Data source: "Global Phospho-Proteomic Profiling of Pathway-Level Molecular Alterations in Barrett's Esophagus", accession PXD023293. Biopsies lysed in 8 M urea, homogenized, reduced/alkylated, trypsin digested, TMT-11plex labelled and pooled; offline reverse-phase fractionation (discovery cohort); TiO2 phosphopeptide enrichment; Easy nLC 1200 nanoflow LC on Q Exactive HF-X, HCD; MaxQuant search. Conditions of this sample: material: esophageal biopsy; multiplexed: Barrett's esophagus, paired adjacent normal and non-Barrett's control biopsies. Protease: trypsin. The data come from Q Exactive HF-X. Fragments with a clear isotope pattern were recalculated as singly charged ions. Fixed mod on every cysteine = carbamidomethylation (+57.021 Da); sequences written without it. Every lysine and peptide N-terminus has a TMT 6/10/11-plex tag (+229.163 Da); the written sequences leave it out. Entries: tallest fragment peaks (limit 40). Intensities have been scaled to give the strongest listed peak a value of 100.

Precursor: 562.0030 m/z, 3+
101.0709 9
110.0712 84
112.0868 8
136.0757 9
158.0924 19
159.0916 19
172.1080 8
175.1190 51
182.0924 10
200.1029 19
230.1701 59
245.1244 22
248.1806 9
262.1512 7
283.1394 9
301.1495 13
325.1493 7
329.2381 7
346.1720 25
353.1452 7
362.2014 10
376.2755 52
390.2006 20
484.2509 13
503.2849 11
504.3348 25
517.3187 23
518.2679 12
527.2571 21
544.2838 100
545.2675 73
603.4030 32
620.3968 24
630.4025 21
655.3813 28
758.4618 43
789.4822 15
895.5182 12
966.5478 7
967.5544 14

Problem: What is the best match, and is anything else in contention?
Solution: VTSIQHWVQK
Est. probability: 99%

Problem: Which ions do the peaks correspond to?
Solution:
ion	m/z
y1+	376.28
y2+	504.33
y3+	603.40
y4+	789.48
b1+	329.24
b3+	517.32
b4+	630.40
b5+	758.46
b6+	895.52
imm. Q	101.07
imm. H	110.07
imm. W	159.09
intact tag	230.17

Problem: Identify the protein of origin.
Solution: Haptoglobin-related protein (HPR, P00739), residues 334 to 343.

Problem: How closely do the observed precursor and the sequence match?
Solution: m/z calculated: 562.0031. Resulting error: -0.1 ppm.

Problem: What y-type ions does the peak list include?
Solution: y1, y2, y3 and y4.